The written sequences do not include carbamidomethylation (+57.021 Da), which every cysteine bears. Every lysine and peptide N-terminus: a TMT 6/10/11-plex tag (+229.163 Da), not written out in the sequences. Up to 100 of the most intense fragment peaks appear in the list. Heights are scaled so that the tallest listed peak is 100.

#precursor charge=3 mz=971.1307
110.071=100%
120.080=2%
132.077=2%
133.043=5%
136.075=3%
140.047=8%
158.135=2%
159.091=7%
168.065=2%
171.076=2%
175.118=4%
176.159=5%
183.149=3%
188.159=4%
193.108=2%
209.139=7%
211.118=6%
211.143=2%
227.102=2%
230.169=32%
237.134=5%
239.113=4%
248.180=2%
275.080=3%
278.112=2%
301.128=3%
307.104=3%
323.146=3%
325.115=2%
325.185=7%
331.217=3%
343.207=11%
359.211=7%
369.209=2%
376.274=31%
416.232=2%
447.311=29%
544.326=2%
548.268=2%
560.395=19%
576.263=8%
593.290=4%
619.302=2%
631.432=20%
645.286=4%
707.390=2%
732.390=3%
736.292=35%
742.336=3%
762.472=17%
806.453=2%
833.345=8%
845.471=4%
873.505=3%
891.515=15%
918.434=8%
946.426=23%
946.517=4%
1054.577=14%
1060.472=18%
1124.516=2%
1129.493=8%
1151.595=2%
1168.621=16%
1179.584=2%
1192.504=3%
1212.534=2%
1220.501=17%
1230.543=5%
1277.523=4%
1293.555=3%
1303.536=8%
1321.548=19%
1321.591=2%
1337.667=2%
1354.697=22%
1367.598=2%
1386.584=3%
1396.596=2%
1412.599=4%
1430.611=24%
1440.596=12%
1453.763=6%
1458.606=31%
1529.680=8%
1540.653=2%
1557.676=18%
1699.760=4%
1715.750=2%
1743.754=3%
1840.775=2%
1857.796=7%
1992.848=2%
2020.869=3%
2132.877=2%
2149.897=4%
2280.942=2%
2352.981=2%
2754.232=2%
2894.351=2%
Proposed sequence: EGCCPLNCTHVWNYEMALAK [very high]
Elemental formula: C120[13C]8H197N31[15N]2O36S4
Monoisotopic mass: 2910.3691 Da
Error: +0.4 ppm
Intensity explained: 83%
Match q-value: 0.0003
From protein: PB1 domain-containing protein (NEMVEDRAFT_v1g243127, A7S631)
Residues: 559-578
Organism: Nematostella vectensis
Measured neutral mass: 2910.370 Da
Order taken from the database: none
Assigned peaks:
- imm. H, 110.07
- imm. C(cam), 133.04
- imm. Y, 136.08
- imm. W, 159.09
- internal PL-CO, 183.15
- internal HV-CO, 209.14
- internal TH-CO, 211.12
- internal PL, 211.14
- intact tag, 230.17
- internal HV, 237.13
- internal TH, 239.11
- internal NC, 275.08
- internal NY, 278.11
- internal WN, 301.13
- internal PLN, 325.19
- a1, 331.22
- b1, 359.21
- y1, 376.27
- b2, 416.23
- y2, 447.31
- a3, 548.27
- y3, 560.40
- b3, 576.26
- y4, 631.43
- b4, 736.29
- y5, 762.47
- b5, 833.35
- y6-H2O, 873.51
- y6, 891.52
- a6, 918.43
- b6, 946.43
- y7, 1054.58
- b7, 1060.47
- y8-NH3, 1151.60
- y8, 1168.62
- a8, 1192.50
- b8, 1220.50
- a9, 1293.56
- b9-H2O, 1303.54
- b9, 1321.55
- y9-NH3, 1337.67
- y9, 1354.70
- a10, 1430.61
- b10-H2O, 1440.60
- y10, 1453.76
- b10, 1458.61
- a11, 1529.68
- b11-NH3, 1540.65
- b11, 1557.68
- a12, 1715.75
- b12, 1743.75
- b13-NH3, 1840.78
- b13, 1857.80
- b14, 2020.87
- b15-NH3, 2132.88
- b15, 2149.90
- b16, 2280.94

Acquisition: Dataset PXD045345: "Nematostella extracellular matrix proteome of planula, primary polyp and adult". The material is from Nematostella vectensis. The proteins were cleaved with trypsin. Acquired on Q Exactive.